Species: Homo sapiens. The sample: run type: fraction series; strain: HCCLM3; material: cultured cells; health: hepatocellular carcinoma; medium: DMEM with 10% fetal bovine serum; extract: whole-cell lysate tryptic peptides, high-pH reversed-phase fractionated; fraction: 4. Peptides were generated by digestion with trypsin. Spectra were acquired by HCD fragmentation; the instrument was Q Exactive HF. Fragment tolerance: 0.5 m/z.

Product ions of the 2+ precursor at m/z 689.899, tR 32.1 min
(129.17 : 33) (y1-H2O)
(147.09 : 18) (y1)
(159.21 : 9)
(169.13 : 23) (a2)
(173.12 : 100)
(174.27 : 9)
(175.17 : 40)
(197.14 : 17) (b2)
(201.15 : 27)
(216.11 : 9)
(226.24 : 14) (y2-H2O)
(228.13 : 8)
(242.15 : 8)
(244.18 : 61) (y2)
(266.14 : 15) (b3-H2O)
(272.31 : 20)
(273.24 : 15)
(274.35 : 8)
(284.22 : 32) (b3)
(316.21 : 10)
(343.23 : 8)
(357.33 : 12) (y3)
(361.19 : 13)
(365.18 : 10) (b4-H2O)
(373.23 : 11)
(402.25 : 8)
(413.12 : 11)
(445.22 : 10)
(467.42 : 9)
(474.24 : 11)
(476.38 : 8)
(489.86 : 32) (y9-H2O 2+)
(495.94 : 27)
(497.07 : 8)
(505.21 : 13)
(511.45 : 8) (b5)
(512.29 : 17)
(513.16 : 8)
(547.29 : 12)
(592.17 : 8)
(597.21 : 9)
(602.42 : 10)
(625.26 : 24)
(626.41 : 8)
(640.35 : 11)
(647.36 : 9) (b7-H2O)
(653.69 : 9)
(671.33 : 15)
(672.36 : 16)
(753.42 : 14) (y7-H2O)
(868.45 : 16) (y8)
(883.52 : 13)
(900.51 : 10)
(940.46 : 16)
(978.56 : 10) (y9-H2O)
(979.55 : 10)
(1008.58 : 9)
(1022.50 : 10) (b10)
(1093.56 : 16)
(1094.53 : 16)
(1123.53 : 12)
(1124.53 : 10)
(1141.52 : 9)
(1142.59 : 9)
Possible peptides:
1. PVSVKPGEEVIPK	confident, 99%
Mods: none
Calculated mass: 1377.7868 Da
Cleavages seen: 6 of 12
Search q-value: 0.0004
Neutral mass: 1377.783 Da
Order not shown by the fragments: P1-V2, V4-K5, P6-V10